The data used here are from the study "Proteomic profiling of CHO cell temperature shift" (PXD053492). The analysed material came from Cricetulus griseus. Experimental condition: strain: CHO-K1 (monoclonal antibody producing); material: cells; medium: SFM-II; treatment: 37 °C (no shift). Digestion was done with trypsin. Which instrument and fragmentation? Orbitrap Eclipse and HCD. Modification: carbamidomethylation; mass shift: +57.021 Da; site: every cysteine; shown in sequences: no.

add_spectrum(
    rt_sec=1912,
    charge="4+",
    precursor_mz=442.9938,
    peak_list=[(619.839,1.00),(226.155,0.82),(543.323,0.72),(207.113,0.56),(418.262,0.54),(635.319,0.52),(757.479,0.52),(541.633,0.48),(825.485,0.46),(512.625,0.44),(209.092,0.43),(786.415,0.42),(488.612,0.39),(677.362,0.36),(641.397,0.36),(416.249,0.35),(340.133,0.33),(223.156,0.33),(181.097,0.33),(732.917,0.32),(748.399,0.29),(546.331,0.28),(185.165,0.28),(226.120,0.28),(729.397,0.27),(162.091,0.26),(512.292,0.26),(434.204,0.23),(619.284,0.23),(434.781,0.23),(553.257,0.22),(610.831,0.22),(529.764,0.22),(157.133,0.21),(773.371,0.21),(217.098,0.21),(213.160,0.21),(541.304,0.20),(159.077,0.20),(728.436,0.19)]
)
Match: FSAPKPQTSPSPKPATK
Confidence: confident
Next best: -
Elemental formula: C80H129N21O24 | Monoisotopic mass: 1767.9519 Da | Bond coverage: 8 of 16 | Protein: Adenylyl cyclase-associated protein (Cap1, G3HN88) | Organism: Cricetulus griseus | Peptide ends: one end was not made by the enzyme | Order not fixed by the main ion series: P4-K5, P6-S9, P12-K13, P14-K17
Labelled peaks: 619.84 y12^2+ | 207.11 a2 | 825.49 y8 | 512.63 y15^3+ iso1 | 488.61 y14^3+ | 677.36 b13^2+ | 641.40 y6 | 416.25 y4 | 512.29 y15^3+ | 610.83 y12-H2O^2+ | 217.10 b2-H2O | 541.30 y16^3+ | 728.44 y7